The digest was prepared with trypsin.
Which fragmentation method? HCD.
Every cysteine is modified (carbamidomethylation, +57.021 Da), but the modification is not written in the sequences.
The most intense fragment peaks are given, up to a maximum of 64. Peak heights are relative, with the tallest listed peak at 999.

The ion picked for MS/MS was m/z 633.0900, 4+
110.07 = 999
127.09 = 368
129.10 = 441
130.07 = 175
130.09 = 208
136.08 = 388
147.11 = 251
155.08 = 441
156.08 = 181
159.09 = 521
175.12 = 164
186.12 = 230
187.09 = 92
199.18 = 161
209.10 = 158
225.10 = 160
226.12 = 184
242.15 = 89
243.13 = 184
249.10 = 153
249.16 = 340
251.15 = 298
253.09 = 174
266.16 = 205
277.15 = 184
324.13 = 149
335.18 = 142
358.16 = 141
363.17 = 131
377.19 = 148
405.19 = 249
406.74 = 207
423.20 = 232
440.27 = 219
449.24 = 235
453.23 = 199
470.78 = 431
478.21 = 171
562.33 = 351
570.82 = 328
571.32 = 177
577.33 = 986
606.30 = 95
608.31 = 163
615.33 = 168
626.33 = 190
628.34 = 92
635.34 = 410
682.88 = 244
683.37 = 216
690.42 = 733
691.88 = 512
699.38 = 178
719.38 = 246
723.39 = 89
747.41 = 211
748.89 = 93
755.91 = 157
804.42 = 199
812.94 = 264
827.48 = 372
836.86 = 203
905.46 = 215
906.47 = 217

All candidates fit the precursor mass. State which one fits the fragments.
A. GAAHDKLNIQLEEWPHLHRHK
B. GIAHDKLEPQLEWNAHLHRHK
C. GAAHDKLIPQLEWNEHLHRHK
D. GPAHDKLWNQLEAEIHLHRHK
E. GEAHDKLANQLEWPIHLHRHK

Candidate D. How many b and y ions match? 5 for A, 6 for B, 5 for C, 19 for D and 6 for E.

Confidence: 90%
Peak labels:
147.11 → y1
440.27 → y3
577.33 → y4
690.42 → y5
827.48 → y6
470.78 → y7²⁺
570.82 → y9²⁺
635.34 → y10²⁺
691.88 → y11²⁺
755.91 → y12²⁺
812.94 → y13²⁺
155.08 → b2
226.12 → b3
363.17 → b4
478.21 → b5
606.30 → b6
719.38 → b7
905.46 → b8
453.23 → b8²⁺
129.10 → y1-H2O
130.09 → y1-NH3
266.16 → y2-H2O
626.33 → y10-H2O²⁺
682.88 → y11-H2O²⁺
683.37 → y11-NH3²⁺
747.41 → y12-NH3²⁺
804.42 → y13-NH3²⁺
127.09 → a2
335.18 → a4
209.10 → AH internal
225.10 → HD-CO internal
242.15 → QL internal
243.13 → LE internal
251.15 → IH internal
253.09 → HD internal
324.13 → AHD internal
110.07 → imm(H)
159.09 → imm(W)
906.47 → b8 M+1